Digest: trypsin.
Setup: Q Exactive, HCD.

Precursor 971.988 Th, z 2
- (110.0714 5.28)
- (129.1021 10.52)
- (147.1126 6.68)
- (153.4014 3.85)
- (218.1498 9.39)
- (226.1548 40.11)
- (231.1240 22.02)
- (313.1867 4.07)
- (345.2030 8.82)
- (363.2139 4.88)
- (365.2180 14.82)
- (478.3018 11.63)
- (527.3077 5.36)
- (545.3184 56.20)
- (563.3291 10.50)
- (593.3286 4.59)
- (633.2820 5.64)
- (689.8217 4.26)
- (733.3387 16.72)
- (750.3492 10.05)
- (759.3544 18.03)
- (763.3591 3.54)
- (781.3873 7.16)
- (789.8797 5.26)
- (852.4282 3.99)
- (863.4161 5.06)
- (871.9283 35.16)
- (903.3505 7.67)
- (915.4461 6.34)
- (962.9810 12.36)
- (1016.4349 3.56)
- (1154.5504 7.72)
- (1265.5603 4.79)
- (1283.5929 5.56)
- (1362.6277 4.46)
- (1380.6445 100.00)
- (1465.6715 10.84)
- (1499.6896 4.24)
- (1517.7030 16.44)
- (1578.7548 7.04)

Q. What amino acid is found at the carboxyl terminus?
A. Residue: lysine (K).

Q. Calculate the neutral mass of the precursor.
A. The neutral mass is 1941.961 Da, from (m/z − 1.00728) × 2.

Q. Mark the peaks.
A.
y1 +K	147.1126
y2 +A	218.1498
y3 +F	365.2180
y4 +I	478.3018
y5 +D	593.3286
y7 +GM	781.3873
y8 +A	852.4282
y11 +SNT	1154.5504
y12 +E	1283.5929
y13 +P	1380.6445
y14 +H	1517.7030
y14++	759.3544
y16++ +PK	871.9283
y17++ +S	915.4461
b5	563.3291
b14	1465.6715
b14++	733.3387
b15 +I	1578.7548
b15++	789.8797
b16++ +F	863.4161
y1-H2O	129.1021
y13-H2O	1362.6277
y14-H2O	1499.6896
y14-H2O++	750.3492
b5-H2O	545.3184
precursor-H2O++	962.9810
internal PK	226.1548
internal SPK	313.1867
internal PKH	363.2139
imm. H	110.0714

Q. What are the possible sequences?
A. LSPKHPESNTAGMDIFAK
Assignment confidence: firm

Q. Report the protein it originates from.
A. Chloride intracellular channel protein 4 (CLIC4, Q9Y696), residues 107 to 124.

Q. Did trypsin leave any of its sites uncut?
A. 1 found, after K4.

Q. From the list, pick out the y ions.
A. y1, y2, y3, y4, y5, y7, y8, y11, y12, y13, y14, y16 and y17.

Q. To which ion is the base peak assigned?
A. The peak at m/z 1380.6445 is assigned to y13, which represents the last 13 residues (PESNTAGMDIFAK), charge 1+.